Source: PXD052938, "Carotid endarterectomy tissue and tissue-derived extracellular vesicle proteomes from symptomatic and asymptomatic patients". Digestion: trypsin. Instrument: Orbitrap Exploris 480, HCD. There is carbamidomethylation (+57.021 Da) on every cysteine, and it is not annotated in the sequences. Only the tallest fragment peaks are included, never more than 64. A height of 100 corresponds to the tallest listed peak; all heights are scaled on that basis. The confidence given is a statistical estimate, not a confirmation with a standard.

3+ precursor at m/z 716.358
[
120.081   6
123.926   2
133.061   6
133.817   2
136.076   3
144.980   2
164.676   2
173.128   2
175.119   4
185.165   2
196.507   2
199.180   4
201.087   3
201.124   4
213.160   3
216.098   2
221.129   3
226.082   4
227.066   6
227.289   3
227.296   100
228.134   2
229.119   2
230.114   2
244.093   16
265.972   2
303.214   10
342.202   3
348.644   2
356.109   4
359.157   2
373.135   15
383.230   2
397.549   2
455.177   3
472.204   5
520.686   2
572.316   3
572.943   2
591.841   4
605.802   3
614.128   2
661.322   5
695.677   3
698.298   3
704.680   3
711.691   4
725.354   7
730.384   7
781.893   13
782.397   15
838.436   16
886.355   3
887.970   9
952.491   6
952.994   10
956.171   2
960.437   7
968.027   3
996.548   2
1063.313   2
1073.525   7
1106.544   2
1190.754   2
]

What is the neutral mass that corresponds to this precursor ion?
2146.052 Da, obtained as 3 × (m/z − 1.00728).

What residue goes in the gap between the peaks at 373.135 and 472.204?
A difference of 99.069 is observed; it matches valine (V), residue mass 99.068.

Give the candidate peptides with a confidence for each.
DQEVLLQTFLDDASPGDKR, 99%

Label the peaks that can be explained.
244.093	b2
838.436	y15++
373.135	b3
782.397	y14++ isotope
781.893	y14++
952.994	y17++ isotope
303.214	y2
887.970	y16++
725.354	y13++
960.437	y9
1073.525	y10
730.384	y7
952.491	y17++
227.066	b2-NH3
120.081	imm F
472.204	b4
661.322	y12++
356.109	b3-NH3
226.082	b2-H2O
201.124	int. EV-CO
175.119	y1
572.316	y5
342.202	int. EVL
213.160	int. VL
455.177	b4-NH3
185.165	int. VL-CO
229.119	int. EV
216.098	a2
230.114	int. QT

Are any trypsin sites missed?
Number missed: 1, directly after K18.

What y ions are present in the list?
y1, y2, y5, y7, y9, y10, y12, y13, y14, y15, y16 and y17.

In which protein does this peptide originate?
Apolipoprotein B-100 (APOB, P04114), residues 540 to 558.